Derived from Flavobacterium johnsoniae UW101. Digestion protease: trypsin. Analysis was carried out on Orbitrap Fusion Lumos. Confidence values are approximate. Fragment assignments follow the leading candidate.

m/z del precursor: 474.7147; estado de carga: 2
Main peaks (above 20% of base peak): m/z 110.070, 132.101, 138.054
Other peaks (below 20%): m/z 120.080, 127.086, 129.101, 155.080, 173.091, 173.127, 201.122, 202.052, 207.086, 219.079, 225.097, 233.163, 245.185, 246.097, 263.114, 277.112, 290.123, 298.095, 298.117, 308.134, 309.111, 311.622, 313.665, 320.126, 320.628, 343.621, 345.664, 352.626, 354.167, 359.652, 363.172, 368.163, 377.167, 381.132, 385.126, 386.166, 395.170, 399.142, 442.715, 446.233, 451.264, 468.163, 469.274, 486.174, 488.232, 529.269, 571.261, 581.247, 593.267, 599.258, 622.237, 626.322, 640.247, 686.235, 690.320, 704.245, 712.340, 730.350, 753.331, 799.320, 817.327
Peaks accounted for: 132.101 [y1], 245.185 [y2], 469.274 [y4], 730.350 [y6], 219.079 [b2], 320.126 [b3], 309.111 [b5++], 704.245 [b6], 352.626 [b6++], 817.327 [b7], 451.264 [y4-H2O], 712.340 [y6-H2O], 155.080 [b2-CH4SO], 640.247 [b6-CH4SO], 686.235 [b6-H2O], 343.621 [b6-H2O++], 753.331 [b7-CH4SO], 799.320 [b7-H2O], 442.715 [precursor-CH4SO++], 381.132 [TC[+57.0215]H-H2O internal], 385.126 [C[+57.0215]HS internal], 399.142 [TC[+57.0215]H internal], 486.174 [TC[+57.0215]HS internal], 110.070 [imm H]
Leading candidate: AM[+15.9949]TC[+57.0215]HSLL
Conf.: 0.99
Close rivals: none
Modified residues: oxidation on M2 and carbamidomethylation on C4
Molecular formula: C38H65N11O13S2
Calculated mass: 947.4205 Da
Mass error: -5.9 ppm
Backbone bonds with an ion: 6 of 7
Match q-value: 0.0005
Precursor neutral mass: 947.415 Da
Peptide ends: one end was not made by the enzyme